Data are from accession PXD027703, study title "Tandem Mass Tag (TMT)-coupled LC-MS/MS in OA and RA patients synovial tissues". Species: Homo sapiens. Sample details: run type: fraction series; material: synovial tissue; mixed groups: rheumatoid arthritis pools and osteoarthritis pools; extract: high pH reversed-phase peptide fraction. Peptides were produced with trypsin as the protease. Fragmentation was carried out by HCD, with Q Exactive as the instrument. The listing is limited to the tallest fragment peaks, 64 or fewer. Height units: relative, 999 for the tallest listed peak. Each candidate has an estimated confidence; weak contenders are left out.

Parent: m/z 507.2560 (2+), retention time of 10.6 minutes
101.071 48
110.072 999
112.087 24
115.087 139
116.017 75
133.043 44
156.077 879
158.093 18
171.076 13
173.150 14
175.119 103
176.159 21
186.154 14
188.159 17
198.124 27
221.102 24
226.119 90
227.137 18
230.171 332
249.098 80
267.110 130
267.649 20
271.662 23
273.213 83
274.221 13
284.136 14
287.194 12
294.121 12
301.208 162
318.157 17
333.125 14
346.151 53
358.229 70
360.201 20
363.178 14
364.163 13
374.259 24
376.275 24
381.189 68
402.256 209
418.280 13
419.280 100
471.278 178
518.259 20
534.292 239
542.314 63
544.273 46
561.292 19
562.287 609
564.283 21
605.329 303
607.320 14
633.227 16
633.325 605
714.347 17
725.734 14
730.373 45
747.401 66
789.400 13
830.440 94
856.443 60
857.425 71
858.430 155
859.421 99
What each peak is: 156.077 = y1; 284.136 = y2; 381.189 = y3; 301.208 = b1; 402.256 = b2; 562.287 = b3; 633.325 = b4; 730.373 = b5; 858.430 = b6; 267.110 = y2-NH3; 363.178 = y3-H2O; 364.163 = y3-NH3; 544.273 = b3-H2O; 273.213 = a1; 374.259 = a2; 534.292 = a3; 605.329 = a4; 830.440 = a6; 198.124 = int(PQ-CO); 226.119 = int(PQ); 333.125 = int(TC[Carbamidomethyl]A); 101.071 = imm. Q; 110.072 = imm. H; 133.043 = imm. C(cam); 230.171 = tag ion
Rank 1: [TMT6plex]-ATC[Carbamidomethyl]APQH
Est. probability: 0.98
Mods: a TMT 6/10/11-plex tag on the N-terminus and carbamidomethylation on C3 | Elemental formula: C39[13C]4H69N12[15N]O13S | Monoisotopic mass: 1012.4963 Da | Error: +1.1 ppm | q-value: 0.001 | Source protein: Filamin-A (FLNA, P21333) | Residues: 2541-2547 | Neutral mass: 1012.497 Da | Residues the ladder does not order: none